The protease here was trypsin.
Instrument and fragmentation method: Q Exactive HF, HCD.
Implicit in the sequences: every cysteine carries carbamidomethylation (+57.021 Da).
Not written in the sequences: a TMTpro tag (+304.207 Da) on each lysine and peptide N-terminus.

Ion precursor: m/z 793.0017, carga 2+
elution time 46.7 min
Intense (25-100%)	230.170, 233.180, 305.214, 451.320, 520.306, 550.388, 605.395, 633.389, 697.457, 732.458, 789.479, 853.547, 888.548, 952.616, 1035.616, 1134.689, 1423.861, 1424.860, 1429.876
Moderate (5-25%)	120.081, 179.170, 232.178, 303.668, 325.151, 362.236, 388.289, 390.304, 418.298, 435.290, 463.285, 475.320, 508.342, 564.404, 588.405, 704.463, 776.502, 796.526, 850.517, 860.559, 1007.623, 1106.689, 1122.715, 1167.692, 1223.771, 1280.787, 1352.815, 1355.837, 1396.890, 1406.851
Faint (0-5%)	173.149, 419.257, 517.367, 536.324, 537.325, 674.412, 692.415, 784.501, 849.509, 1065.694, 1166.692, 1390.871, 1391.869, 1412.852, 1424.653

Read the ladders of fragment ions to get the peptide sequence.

Given a precursor m/z of 793.0017 and a charge of 2+, the neutral mass equals 1583.989 Da.

Reading the y ions from the C-terminus, with water plus a proton (19.018) as the start:
y1 451.320: +432.302 = K(+304.21)
y2 550.388: +99.068 = V
y3 697.457: +147.069 = F
y4 796.526: +99.069 = V
y5 853.547: +57.021 = G
y6 952.616: +99.069 = V
y7 1065.694: +113.078 = L/I
y8 1122.715: +57.021 = G
y9 1223.771: +101.056 = T
From the last y ion to the intact peptide (MH+): 361.23 = G with the terminal +304.21

The b ladder begins at 1.007 (a proton) and is read from the N-terminus:
b1 362.236: +361.229 = G with the terminal +304.21
b2 463.285: +101.049 = T
b3 520.306: +57.021 = G
b4 633.389: +113.083 = L/I
b5 732.458: +99.069 = V
b6 789.479: +57.021 = G
b7 888.548: +99.069 = V
b8 1035.616: +147.068 = F
b9 1134.689: +99.073 = V
MH+ minus water minus the last b ion: 432.30 = K(+304.21)

The peptide assignment is GTGIVGVFVK, for which the calculated mass is 1583.990 Da. The masses do not tell L from I, so that choice is not read from the ladders.

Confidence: 99%
Fragment annotation:
- 451.32: y(1)
- 732.46: b(5)
- 633.39: b(4)
- 888.55: b(7)
- 697.46: y(3)
- 789.48: b(6)
- 853.55: y(5)
- 305.21: whole tag
- 1035.62: b(8)
- 550.39: y(2)
- 605.40: a(4)
- 520.31: b(3)
- 952.62: y(6)
- 1134.69: b(9)
- 362.24: b(1)
- 463.29: b(2)
- 796.53: y(4)
- 704.46: a(5)
- 120.08: Imm-F
- 1223.77: y(9)
- 435.29: a(2)
- 1106.69: a(9)
- 1122.72: y(8)
- 1007.62: a(8)
- 1065.69: y(7)